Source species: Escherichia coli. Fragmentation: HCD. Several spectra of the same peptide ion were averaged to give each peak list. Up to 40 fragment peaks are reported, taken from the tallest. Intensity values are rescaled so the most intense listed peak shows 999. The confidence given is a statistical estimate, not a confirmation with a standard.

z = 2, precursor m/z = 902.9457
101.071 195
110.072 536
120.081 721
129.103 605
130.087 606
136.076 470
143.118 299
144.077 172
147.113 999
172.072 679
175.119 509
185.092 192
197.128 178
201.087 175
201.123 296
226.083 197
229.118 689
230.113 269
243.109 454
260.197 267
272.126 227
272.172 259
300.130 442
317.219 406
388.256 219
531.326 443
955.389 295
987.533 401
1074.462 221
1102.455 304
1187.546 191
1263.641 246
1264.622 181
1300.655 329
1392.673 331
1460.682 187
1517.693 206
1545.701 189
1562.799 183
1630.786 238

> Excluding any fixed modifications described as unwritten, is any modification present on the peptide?
The answer is yes: a sodium ion in place of a proton on E6.

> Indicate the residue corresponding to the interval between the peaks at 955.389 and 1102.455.
The step is 147.066; phenylalanine (F) has residue mass 147.068 and matches it.

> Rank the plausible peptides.
NGAGIENYNFITTAGLK plus a sodium ion in place of a proton (+21.982 Da), site not determined (near certain)

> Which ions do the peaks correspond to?
y1+ (147.11), y2+ (260.20), y3+ (317.22), y4+ (388.26), y12+ (1392.67), y14+ (1562.80), b2+ (172.07), b3+ (243.11), b4+ (300.13), b9+ (955.39), b10+ (1102.46), b15+ (1545.70), y1-H2O+ (129.10), y1-NH3+ (130.09), b3-NH3+ (226.08), a2+ (144.08), a10+ (1074.46), a15+ (1517.69), internal TAG (230.11), imm F (120.08), imm Y (136.08)

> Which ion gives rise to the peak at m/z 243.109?
m/z 243.109, ion b3+, the first 3 residues (NGA), charge 1+.

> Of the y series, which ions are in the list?
y1, y2, y3, y4, y12 and y14.

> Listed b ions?
b2, b3, b4, b9, b10 and b15.